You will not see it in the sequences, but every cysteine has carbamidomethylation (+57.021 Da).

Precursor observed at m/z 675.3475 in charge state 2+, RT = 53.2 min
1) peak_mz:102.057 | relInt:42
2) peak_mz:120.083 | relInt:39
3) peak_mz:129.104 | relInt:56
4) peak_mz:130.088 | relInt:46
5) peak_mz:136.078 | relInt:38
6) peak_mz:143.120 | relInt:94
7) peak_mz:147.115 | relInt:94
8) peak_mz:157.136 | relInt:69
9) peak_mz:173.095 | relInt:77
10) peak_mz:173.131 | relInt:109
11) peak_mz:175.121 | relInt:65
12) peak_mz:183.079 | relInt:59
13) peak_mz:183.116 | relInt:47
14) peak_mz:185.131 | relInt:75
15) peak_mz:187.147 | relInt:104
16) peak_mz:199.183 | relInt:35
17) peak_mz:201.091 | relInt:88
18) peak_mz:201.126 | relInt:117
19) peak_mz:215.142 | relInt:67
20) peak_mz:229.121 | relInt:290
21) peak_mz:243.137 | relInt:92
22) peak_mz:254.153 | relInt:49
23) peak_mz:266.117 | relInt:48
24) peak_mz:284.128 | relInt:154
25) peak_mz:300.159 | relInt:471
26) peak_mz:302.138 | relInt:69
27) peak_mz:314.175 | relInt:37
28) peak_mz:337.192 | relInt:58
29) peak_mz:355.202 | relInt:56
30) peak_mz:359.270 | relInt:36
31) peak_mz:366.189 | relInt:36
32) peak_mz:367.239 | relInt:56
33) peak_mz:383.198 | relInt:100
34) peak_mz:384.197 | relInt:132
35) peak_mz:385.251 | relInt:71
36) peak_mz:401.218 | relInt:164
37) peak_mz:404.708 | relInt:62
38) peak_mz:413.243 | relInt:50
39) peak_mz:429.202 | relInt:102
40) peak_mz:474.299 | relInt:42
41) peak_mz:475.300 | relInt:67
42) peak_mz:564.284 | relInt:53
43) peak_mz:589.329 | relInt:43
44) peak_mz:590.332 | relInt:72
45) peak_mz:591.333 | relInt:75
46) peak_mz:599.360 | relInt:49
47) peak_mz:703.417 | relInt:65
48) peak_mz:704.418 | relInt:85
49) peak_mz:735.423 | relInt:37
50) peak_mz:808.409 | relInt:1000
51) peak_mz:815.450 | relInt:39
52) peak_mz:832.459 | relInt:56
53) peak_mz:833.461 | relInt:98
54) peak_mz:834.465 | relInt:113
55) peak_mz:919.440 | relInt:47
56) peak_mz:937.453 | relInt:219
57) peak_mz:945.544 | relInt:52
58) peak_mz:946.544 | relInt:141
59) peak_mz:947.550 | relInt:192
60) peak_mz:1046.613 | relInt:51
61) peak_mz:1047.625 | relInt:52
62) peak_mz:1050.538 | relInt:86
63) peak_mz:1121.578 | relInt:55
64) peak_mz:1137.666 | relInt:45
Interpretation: LDALEPFYPER (confidence 0.99)
Formula: C63H92N14O19
Share of listed intensity explained: 55%
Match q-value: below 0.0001
Taxon: Carnobacterium divergens
Residues whose order the peaks leave open: L1-D2, P6-F7, P9-E10
What each peak is: y6 (808.409) | b3 (300.159) | b2 (229.121) | y7 (937.453) | y3 (401.218) | y3-NH3 (384.197) | a2 (201.126) | int DALE (429.202) | int LE (243.137) | y8 (1050.538) | int AL (185.131) | a4 (385.251) | int AL-CO (157.136) | int LE-CO (215.142) | y1 (175.121) | y6++ (404.708) | y9 (1121.578) | y4 (564.284) | b4 (413.243) | y7-H2O (919.440) | immonium E (102.057) | immonium F (120.083) | immonium Y (136.078) | int ALE (314.175)

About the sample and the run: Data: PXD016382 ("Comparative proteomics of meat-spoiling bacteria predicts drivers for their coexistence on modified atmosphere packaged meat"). The digestion used trypsin. The instrument in this experiment was Q Exactive HF-X; ions were fragmented by HCD.